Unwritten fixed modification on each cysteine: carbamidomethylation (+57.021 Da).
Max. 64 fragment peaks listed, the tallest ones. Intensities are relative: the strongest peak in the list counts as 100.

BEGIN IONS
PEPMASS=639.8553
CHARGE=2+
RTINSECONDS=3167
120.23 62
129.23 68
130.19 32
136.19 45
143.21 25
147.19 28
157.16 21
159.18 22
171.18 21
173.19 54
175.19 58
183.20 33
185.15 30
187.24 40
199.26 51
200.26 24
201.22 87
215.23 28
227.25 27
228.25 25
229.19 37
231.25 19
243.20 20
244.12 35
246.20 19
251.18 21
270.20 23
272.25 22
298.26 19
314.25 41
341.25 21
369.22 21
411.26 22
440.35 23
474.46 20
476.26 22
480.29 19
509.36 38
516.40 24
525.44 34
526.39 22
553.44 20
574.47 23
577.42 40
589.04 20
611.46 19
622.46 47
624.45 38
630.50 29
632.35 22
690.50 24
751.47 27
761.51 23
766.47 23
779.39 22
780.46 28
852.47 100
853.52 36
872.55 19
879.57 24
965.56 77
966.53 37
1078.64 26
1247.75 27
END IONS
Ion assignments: 136.19 imm. Y, 157.16 y1-H2O, 173.19 a2, 175.19 y1, 183.20 b2-H2O, 201.22 b2, 272.25 y2-NH3, 314.25 b3, 474.46 y8-H2O²⁺, 509.36 y4, 622.46 y5, 751.47 y6, 852.47 y7, 853.52 y7 iso1, 965.56 y8, 966.53 y8 iso1, 1078.64 y9
Putative peptide: SLIITELGYNR, very high
Modified residues: none
Chemical formula: C57H95N15O18
Monoisotopic mass: 1277.6980 Da
Cleavages seen: 7 of 10
Organism: Exaiptasia diaphana
Neutral mass: 1277.696 Da

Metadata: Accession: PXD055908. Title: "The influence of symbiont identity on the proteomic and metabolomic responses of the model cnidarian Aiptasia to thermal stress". The material is from Exaiptasia diaphana. Sample conditions: material: host tissue fraction (symbionts removed). Enzyme used for proteolysis: trypsin. These are HCD spectra acquired on Orbitrap Fusion Lumos. Fragment masses are of low resolution, good to about 0.5 m/z.